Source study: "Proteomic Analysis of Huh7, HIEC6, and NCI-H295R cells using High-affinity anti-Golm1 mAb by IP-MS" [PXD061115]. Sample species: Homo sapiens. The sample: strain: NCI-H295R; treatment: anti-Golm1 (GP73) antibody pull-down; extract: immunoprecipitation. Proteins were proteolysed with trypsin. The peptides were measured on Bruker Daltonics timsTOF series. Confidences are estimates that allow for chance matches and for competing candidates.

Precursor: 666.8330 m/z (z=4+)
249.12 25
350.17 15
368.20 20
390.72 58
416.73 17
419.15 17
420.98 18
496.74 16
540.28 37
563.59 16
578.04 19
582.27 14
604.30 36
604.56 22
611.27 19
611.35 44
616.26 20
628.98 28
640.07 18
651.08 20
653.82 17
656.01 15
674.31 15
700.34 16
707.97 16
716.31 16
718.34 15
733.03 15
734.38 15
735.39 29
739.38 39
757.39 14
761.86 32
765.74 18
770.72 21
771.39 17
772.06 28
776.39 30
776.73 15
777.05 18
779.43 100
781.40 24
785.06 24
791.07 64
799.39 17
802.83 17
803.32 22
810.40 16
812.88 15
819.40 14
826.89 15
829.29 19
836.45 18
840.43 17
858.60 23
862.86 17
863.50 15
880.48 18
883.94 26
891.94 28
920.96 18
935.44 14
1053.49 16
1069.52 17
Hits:
#1 TFTVTEKPEVIDASELTPAVTTYK plus an aluminium ion in place of three protons (+23.958 Da), site not determined	40%
Interpreted peaks:
249.12 25 [b2]
350.17 15 [b3]
368.20 20 [unknown]
390.72 58 [unknown]
416.73 17 [unknown]
419.15 17 [unknown]
420.98 18 [unknown]
496.74 16 [unknown]
540.28 37 [unknown]
563.59 16 [unknown]
578.04 19 [unknown]
582.27 14 [unknown]
604.30 36 [unknown]
604.56 22 [unknown]
611.27 19 [unknown]
611.35 44 [y5]
616.26 20 [unknown]
628.98 28 [unknown]
640.07 18 [unknown]
651.08 20 [unknown]
653.82 17 [unknown]
656.01 15 [unknown]
674.31 15 [unknown]
700.34 16 [unknown]
707.97 16 [unknown]
716.31 16 [unknown]
718.34 15 [unknown]
733.03 15 [unknown]
734.38 15 [unknown]
735.39 29 [unknown]
739.38 39 [y20+++]
757.39 14 [unknown]
761.86 32 [unknown]
765.74 18 [unknown]
770.72 21 [unknown]
771.39 17 [unknown]
772.06 28 [unknown]
776.39 30 [unknown]
776.73 15 [unknown]
777.05 18 [unknown]
779.43 100 [y7]
781.40 24 [unknown]
785.06 24 [unknown]
791.07 64 [unknown]
799.39 17 [unknown]
802.83 17 [unknown]
803.32 22 [unknown]
810.40 16 [unknown]
812.88 15 [unknown]
819.40 14 [unknown]
826.89 15 [unknown]
829.29 19 [unknown]
836.45 18 [unknown]
840.43 17 [unknown]
858.60 23 [unknown]
862.86 17 [unknown]
863.50 15 [unknown]
880.48 18 [y8]
883.94 26 [b16-H2O++]
891.94 28 [unknown]
920.96 18 [unknown]
935.44 14 [unknown]
1053.49 16 [unknown]
1069.52 17 [unknown]